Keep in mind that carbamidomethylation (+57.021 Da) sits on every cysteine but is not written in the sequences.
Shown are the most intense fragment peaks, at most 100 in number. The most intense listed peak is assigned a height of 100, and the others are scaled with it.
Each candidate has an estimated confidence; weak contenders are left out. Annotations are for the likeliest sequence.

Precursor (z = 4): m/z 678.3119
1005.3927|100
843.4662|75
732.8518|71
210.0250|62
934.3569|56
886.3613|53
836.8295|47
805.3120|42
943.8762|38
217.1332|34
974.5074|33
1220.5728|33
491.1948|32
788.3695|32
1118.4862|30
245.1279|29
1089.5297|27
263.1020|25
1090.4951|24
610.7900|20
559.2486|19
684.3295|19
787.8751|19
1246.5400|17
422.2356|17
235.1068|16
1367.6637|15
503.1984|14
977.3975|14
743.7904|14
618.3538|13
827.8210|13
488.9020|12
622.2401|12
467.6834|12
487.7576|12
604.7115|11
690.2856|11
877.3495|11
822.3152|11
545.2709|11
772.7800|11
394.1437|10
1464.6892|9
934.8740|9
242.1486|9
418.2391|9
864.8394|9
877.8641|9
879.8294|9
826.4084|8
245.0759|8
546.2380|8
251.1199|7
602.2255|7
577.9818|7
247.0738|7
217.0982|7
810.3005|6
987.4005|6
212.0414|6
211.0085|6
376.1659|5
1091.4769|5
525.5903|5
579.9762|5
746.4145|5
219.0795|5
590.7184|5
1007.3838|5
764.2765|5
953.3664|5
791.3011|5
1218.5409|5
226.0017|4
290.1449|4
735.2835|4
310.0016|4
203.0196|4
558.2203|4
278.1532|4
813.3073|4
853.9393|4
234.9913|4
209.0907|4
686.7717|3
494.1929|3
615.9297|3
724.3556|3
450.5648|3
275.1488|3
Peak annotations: y2 +DR 290.1449, y3 +K 418.2391, y5 +SL 618.3538, y6 +Q 746.4145, y7 +P 843.4662, y7^2 422.2356, y8 +M 974.5074, y8^2 487.7576, y9 +D 1089.5297, y9^2 545.2709, y10 +M 1220.5728, y10^2 610.7900, y11^2 +F 684.3295, y12 +P 1464.6892, y12^2 732.8518, y12^3 488.9020, b5 559.2486, b6 +M 690.2856, b7 +D 805.3120, b8 +E 934.3569, b8^2 467.6834, b9 +A 1005.3927, b9^2 503.1984, b10 +L 1118.4862, b11 +Q 1246.5400, y13-H2O^2 787.8751, y13-NH3^2 788.3695, b9-H2O^2 494.1929, a9 977.3975, a11 1218.5409, internal PF-CO 217.1332, internal DM-CO 219.0795, internal LQ 242.1486, internal ED 245.0759, internal PF 245.1279, internal DM 247.0738, internal PFM 376.1659, internal FMD 394.1437, internal PFMD 491.1948
First choice: ARSEDMDEALQPFMDMPQSLKDR - 0.99
PTMs: none
Chemical formula: C112H180N32O40S3
Calculated mass: 2709.2197 Da
Intensity explained: 61%
Cleavages seen: 16 of 22
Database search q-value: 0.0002
Protein match: Chromosome passenger complex (CPC) protein INCENP N terminal (ECC02_001288, A0A7J6YFJ7)
Residues: 66-88

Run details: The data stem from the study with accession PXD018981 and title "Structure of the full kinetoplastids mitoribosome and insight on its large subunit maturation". Species listed for the study: Leishmania tarentolae and Trypanosoma cruzi cruzi. Enzyme: trypsin. Measurements were performed with Q Exactive as the instrument.